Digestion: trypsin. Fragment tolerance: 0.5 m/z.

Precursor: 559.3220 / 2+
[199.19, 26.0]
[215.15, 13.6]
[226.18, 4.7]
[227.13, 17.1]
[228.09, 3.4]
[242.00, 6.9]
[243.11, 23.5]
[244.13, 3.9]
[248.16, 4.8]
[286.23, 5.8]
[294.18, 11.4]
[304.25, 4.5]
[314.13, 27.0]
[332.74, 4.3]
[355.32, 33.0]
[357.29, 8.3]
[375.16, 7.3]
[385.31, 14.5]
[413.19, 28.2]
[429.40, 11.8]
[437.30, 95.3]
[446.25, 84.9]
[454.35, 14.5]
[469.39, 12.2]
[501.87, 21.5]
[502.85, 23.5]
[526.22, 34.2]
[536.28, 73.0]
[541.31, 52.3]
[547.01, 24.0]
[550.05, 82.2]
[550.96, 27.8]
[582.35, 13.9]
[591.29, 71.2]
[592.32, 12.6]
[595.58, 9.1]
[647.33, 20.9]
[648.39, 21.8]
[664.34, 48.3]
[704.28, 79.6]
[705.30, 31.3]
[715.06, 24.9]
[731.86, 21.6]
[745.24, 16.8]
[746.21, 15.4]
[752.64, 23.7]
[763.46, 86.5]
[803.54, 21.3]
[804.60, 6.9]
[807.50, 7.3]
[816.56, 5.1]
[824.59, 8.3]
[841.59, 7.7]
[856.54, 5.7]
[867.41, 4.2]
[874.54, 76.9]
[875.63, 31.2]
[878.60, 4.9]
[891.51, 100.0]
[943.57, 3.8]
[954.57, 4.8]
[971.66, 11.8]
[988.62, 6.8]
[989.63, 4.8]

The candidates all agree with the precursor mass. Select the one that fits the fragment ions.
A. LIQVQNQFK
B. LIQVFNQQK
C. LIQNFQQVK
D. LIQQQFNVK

A fits best.

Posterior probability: 99%
Peak annotations: 294.18: y2 +FK, 536.28: y4 +NQ, 664.34: y5 +Q, 332.74: y5 2+, 763.46: y6 +V, 891.51: y7 +Q, 446.25: y7 2+, 502.85: y8 2+ +I, 227.13: b2 +LI, 355.32: b3 +Q, 454.35: b4 +V, 582.35: b5 +Q, 824.59: b7 +NQ, 971.66: b8 +F, 647.33: y5-NH3, 807.50: b7-NH3, 954.57: b8-NH3, 199.19: a2, 943.57: a8, 550.05: p-H2O 2+